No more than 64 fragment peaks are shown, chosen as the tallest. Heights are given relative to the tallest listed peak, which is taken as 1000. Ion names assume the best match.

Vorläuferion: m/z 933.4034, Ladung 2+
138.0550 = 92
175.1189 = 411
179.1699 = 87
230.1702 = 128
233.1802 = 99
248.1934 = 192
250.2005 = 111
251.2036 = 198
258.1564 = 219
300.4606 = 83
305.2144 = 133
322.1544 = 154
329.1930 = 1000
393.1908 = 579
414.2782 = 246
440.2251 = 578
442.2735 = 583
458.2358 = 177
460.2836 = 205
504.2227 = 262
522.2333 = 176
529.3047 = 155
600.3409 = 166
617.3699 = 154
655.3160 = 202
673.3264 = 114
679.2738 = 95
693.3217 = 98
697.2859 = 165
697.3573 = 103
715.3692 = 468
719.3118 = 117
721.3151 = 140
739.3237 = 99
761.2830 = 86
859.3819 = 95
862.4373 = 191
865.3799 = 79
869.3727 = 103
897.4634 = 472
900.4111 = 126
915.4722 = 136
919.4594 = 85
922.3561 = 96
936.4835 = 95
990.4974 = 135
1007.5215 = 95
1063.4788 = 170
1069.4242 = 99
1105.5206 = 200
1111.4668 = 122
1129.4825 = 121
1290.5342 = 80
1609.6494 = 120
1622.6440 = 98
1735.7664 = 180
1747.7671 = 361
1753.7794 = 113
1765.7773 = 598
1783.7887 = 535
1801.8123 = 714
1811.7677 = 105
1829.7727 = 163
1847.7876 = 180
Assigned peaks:
ion	m/z
y3-CH4SO	329.1930
b1	442.2735
y3	393.1908
b4	715.3692
y1	175.1189
y4-H2O	504.2227
a1	414.2782
y2-CH4SO	258.1564
b5	862.4373
y4-CH4SO	458.2358
y4	522.2333
b3	600.3409
b2	529.3047
y2	322.1544
b7	990.4974
intact tag	305.2144
b8-H2O	1111.4668
b8	1129.4825
y6-H2O	719.3118
y6-CH4SO	673.3264
b4-H2O	697.3573
b6	919.4594
Suggested sequence: (tmtpro)-HSADFGADSQEAM(ox)R, carrying an aluminium ion in place of three protons (+23.958 Da) at an undetermined site
Confidence: 90%
Taxon: Python bivittatus

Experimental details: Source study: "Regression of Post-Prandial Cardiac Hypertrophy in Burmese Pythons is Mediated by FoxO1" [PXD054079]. This sample is of Python bivittatus origin. Sample details: material: heart ventricle tissue; mixed: pooled feeding timepoints (TMT multiplex). The proteins had been digested by trypsin. Instrument of acquisition: Q Exactive HF-X. These are deconvoluted peaks, so an ion of higher charge, the precursor included, can appear at its 1+ m/z.